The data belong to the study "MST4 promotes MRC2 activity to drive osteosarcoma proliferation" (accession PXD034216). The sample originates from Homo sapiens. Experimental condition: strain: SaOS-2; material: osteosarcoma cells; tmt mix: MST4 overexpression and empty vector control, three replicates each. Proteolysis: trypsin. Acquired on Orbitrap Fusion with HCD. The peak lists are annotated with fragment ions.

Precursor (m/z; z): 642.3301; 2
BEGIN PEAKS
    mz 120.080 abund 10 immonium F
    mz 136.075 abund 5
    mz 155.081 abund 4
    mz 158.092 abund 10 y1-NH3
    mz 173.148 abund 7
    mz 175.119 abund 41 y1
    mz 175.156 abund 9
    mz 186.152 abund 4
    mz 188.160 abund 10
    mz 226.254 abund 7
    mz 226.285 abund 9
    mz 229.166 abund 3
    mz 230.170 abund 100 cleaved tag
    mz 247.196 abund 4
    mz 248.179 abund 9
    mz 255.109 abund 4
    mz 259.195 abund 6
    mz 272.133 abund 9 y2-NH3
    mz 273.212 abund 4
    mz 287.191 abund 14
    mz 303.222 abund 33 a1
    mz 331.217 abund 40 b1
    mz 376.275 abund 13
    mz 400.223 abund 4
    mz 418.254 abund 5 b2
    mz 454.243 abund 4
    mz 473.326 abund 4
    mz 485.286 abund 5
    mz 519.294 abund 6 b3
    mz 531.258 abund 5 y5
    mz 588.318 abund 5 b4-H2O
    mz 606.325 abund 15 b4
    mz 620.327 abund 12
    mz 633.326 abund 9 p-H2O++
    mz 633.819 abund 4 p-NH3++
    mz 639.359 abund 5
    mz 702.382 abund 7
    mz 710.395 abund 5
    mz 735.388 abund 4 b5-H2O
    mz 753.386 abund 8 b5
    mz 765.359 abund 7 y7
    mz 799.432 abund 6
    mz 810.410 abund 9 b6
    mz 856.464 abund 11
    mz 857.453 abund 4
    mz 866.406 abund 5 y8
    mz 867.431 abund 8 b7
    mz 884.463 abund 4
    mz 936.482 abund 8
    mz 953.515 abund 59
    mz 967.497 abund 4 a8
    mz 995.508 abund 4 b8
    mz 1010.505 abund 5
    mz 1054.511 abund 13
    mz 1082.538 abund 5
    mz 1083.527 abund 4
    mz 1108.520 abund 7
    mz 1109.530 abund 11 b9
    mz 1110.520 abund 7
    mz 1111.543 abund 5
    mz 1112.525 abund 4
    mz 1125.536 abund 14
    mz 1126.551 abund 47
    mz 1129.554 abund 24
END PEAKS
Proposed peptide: (tmt)-TSTSFGGQNR, 99%
Modifications: a TMT 6/10/11-plex tag on the N-terminus; Chemical formula: C50[13C]4H87N16[15N]O19; Error: -1.0 ppm; Matched intensity: 48%; Cleavages seen: 9 of 9; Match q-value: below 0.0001; Protein match: Protein Smaug homolog 1 (SAMD4A, Q9UPU9); Location: 154-163; Protein's organism: Homo sapiens; Observed mass: 1282.646 Da